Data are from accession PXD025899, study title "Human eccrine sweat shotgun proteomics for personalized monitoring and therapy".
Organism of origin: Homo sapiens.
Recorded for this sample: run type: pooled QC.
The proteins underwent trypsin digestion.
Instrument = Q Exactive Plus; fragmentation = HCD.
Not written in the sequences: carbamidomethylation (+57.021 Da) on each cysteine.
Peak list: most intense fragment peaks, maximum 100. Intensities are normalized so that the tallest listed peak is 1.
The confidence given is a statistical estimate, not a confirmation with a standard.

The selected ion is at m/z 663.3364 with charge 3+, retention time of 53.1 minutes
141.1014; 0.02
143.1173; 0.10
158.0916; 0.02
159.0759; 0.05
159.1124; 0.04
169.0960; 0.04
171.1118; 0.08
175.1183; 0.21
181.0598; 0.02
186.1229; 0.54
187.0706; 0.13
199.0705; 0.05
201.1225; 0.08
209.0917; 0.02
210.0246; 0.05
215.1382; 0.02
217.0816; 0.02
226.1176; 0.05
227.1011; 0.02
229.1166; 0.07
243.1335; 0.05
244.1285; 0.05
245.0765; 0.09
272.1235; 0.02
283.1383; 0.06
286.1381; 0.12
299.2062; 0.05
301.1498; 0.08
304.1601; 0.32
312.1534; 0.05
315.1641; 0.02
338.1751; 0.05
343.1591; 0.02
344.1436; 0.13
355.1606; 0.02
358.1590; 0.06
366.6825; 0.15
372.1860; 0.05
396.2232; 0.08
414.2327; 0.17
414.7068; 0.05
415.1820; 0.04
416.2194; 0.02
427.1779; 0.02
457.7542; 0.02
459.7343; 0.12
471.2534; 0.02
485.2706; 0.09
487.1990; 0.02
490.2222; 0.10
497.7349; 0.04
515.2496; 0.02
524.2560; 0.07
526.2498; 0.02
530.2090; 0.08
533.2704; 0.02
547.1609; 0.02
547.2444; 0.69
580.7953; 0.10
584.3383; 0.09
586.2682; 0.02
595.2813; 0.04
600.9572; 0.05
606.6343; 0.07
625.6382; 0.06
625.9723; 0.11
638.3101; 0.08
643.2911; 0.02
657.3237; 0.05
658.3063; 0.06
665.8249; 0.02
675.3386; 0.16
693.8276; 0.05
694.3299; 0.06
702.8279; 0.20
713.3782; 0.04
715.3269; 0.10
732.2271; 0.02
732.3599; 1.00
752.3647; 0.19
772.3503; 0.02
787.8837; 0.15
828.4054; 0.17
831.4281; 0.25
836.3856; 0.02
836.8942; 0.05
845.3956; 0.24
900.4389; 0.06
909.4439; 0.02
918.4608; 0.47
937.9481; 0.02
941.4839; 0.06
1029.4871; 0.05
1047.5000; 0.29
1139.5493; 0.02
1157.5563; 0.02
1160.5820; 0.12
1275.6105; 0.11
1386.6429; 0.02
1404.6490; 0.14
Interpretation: LGKDAVEDLESVGKGGEER
ID confidence: firm
Error: +0.8 ppm
Matched intensity: 91%
Backbone bonds with an ion: 17 of 18
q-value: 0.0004
Protein: Isoform 2 of Dermcidin (DCD, P81605-2)
Position in protein: 83-101
Organism: Homo sapiens
Assigned peaks: 141.1014 [b3-H2O^2] | 143.1173 [a2] | 158.0916 [y1-NH3] | 159.0759 [int. DA-CO] | 171.1118 [b2] | 175.1183 [y1] | 186.1229 [int. GK] | 187.0706 [int. DA] | 199.0705 [int. ES-H2O] | 201.1225 [int. VE-CO] | 215.1382 [int. LE-CO] | 217.0816 [int. ES] | 229.1166 [int. VE] | 243.1335 [int. LE] | 244.1285 [int. KD] | 245.0765 [int. ED] | 286.1381 [int. DAV] | 299.2062 [b3] | 301.1498 [int. GKD] | 304.1601 [y2] | 315.1641 [int. KDA] | 338.1751 [y6^2] | 344.1436 [int. VED] | 358.1590 [int. EDL] | 366.6825 [y7^2] | 372.1860 [int. GKDA] | 396.2232 [b4-H2O] | 414.2327 [b4] | 414.7068 [b8^2] | 415.1820 [int. DAVE] | 416.2194 [y8^2] | 459.7343 [y9^2] | 471.2534 [b9^2] | 485.2706 [b5] | 487.1990 [int. EDLE] | 490.2222 [y4] | 515.2496 [y10-H2O^2] | 524.2560 [y10^2] | 547.2444 [y5] | 580.7953 [y11^2] | 584.3383 [b6] | 606.6343 [y17^3] | 625.6382 [y18^3] | 625.9723 [y18^3 13C] | 638.3101 [y12^2] | 657.3237 [b13^2] | 658.3063 [y6-NH3] | 675.3386 [y6] | 693.8276 [y13-H2O^2] | 694.3299 [y13-H2O^2 13C] | 702.8279 [y13^2] | 713.3782 [b7] | 715.3269 [y7-NH3] | 732.3599 [y7] | 752.3647 [y14^2] | 787.8837 [y15^2] | 828.4054 [b8] | 831.4281 [y8] | 836.3856 [y16-H2O^2] | 845.3956 [y16^2] | 909.4439 [y17^2] | 918.4608 [y9] | 937.9481 [y18^2] | 941.4839 [b9] | 1029.4871 [y10-H2O] | 1047.5000 [y10] | 1139.5493 [b11-H2O] | 1157.5563 [b11] | 1160.5820 [y11] | 1275.6105 [y12] | 1386.6429 [y13-H2O] | 1404.6490 [y13]